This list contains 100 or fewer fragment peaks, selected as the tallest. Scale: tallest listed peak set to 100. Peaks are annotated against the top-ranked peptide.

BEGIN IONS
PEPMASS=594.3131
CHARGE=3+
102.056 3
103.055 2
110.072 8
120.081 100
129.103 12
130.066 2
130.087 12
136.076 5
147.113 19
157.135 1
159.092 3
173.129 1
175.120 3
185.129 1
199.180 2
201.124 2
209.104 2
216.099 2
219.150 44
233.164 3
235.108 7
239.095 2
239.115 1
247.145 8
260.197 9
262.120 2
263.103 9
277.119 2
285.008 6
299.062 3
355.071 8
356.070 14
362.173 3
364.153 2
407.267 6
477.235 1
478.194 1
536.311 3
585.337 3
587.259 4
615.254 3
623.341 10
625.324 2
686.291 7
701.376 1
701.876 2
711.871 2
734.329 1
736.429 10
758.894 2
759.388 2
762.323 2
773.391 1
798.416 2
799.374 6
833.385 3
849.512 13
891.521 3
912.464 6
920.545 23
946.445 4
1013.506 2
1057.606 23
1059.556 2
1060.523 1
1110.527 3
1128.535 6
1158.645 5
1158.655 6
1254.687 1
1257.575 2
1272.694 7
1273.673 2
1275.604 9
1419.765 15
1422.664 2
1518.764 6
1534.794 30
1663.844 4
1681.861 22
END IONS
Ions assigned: 147.113: y_1 +K | 260.197: y_2 +I | 407.267: y_3 +F | 536.311: y_4 +E | 623.341: y_5 +S | 736.429: y_6 +L | 849.512: y_7 +L | 920.545: y_8 +A | 1057.606: y_9 +H | 1158.655: y_10 +T | 1272.694: y_11 +N | 1419.765: y_12 +F | 1534.794: y_13 +D | 1681.861: y_14 +F | 247.145: b_2 +VF | 362.173: b_3 +D | 129.103: y_1-H2O | 130.087: y_1-NH3 | 1254.687: y_11-H2O | 701.376: y_12-H2O++ | 701.876: y_12-NH3++ | 758.894: y_13-H2O++ | 759.388: y_13-NH3++ | 1663.844: y_14-H2O | 219.150: a_2 | 157.135: int AL-CO | 173.129: int LS-CO | 185.129: int AL | 201.124: int LS | 209.104: int HA | 216.099: int NT | 235.108: int FD-CO | 239.115: int TH | 262.120: int FN | 263.103: int FD | 277.119: int EF | 364.153: int SEF | 477.235: int LSEF | 478.194: int DFNT | 102.056: E immonium | 110.072: H immonium | 120.081: F immonium
Best candidate: VFDFNTHALLSEFIK (prob. 0.99)
Modified residues: none
Molecular formula: C85H125N19O23
Calculated mass: 1779.9196 Da
Error: -1.2 ppm
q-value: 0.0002
Measured neutral mass: 1779.917 Da
Order not shown by the fragments: none

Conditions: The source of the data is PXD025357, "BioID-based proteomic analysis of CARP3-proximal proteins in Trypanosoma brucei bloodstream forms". Material from Trypanosoma brucei was analysed. The sample: material: cells; time: bloodstream form. Proteolytic enzyme: trypsin. Instrument = Q Exactive. Fragments with a clear isotope pattern were recalculated as singly charged ions.